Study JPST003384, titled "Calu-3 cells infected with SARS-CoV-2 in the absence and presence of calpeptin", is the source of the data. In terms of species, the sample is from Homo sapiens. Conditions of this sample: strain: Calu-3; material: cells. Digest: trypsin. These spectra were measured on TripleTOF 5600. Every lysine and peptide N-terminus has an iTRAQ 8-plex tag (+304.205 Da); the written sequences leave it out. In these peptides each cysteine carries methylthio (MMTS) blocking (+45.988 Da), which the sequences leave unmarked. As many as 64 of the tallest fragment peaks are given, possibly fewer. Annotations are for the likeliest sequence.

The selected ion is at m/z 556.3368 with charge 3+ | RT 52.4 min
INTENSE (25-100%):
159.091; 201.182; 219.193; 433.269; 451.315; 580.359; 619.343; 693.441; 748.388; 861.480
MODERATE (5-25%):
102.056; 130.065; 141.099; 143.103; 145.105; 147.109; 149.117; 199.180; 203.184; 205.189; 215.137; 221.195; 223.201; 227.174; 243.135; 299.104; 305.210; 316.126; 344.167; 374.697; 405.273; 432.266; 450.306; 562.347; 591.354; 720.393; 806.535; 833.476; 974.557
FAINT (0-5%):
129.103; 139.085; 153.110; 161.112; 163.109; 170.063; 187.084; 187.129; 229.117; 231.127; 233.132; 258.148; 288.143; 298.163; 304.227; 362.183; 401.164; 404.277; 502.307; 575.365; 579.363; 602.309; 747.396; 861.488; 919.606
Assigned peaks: {"y1 +K": 451.32, "y2 +E": 580.36, "y3 +L": 693.44, "y4 +L": 806.54, "y5 +L": 919.61, "b1 +Q": 433.27, "b2 +W": 619.34, "b3 +E": 748.39, "b4 +L": 861.48, "b5 +L": 974.56, "y2-H2O": 562.35, "a1": 405.27, "a2": 591.35, "a3": 720.39, "a4": 833.48, "int. LL-CO": 199.18, "int. LL": 227.17, "int. WE": 316.13, "immonium E": 102.06, "immonium W": 159.09, "cleaved tag": 305.21}
Likeliest peptide: QWELLLEK
Match confidence: 99%
Modified residues: only the fixed ones | Molecular formula: C64[13C]14H127N17[15N]2O20 | Theoretical neutral mass: 1665.9915 Da | Precursor mass error: -1.8 ppm | Cleavages seen: 7 of 7 | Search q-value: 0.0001 | Source protein: Spectrin alpha chain, non-erythrocytic 1 (SPTAN1, Q13813) | Residues: 130-137 | Observed mass: 1665.989 Da